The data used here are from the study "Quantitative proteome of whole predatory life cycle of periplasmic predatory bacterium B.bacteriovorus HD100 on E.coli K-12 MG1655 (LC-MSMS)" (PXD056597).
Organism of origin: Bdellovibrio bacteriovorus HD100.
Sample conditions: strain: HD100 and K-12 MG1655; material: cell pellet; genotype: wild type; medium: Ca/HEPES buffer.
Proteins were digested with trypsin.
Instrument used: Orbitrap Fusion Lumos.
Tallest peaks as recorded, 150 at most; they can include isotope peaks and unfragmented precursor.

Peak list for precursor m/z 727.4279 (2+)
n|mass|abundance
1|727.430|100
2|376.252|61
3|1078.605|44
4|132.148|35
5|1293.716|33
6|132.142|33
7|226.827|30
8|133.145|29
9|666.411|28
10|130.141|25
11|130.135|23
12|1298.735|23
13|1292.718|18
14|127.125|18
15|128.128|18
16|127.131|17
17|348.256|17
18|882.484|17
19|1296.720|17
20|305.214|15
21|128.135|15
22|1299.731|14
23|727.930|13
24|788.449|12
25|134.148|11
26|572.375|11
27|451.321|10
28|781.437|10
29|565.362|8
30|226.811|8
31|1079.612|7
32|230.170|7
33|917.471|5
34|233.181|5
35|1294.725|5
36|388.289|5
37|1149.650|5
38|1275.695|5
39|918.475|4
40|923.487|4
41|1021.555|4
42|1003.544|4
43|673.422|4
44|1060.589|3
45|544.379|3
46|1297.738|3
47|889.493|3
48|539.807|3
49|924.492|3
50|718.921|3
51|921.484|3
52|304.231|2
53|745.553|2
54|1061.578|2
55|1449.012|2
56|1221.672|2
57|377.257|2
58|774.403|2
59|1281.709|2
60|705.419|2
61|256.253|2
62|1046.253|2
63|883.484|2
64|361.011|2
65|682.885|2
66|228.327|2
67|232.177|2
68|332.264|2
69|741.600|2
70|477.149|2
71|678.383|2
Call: (+304.21)-APVTDTNK(+304.21)
Match confidence: very strong, 99%
Close rivals: none found
Modifications: a TMTpro tag on the N-terminus and a TMTpro tag on K8
Elemental formula: C51[13C]14H110N12[15N]4O20
Precursor error: -1.4 ppm
Bonds covered: 6 of 7
From protein: Tetratricopeptide repeat protein (Bd0831, Q6MPL8)
Position in protein: 227-234
Protein's organism: Bdellovibrio bacteriovorus
Residues whose order the peaks leave open: P2-V3
Assignments: 127.125 (reporter ion); 127.131 (reporter ion); 128.128 (reporter ion); 128.135 (reporter ion); 130.135 (reporter ion); 130.141 (reporter ion); 132.142 (reporter ion); 132.148 (reporter ion); 133.145 (reporter ion); 134.148 (reporter ion); 305.214 (intact tag); 348.256 (a1); 376.252 (b1); 377.257 (b1 isotope); 451.321 (y1); 539.807 (y7++); 544.379 (a3); 565.362 (y2); 572.375 (b3); 666.411 (y3); 673.422 (b4); 718.921 (precursor-NH3++); 727.430 (precursor++); 727.930 (precursor++ isotope); 781.437 (y4); 788.449 (b5); 882.484 (y5); 883.484 (y5 isotope); 889.493 (b6); 1003.544 (b7); 1060.589 (y7-H2O); 1061.578 (y7-NH3); 1078.605 (y7); 1079.612 (y7 isotope)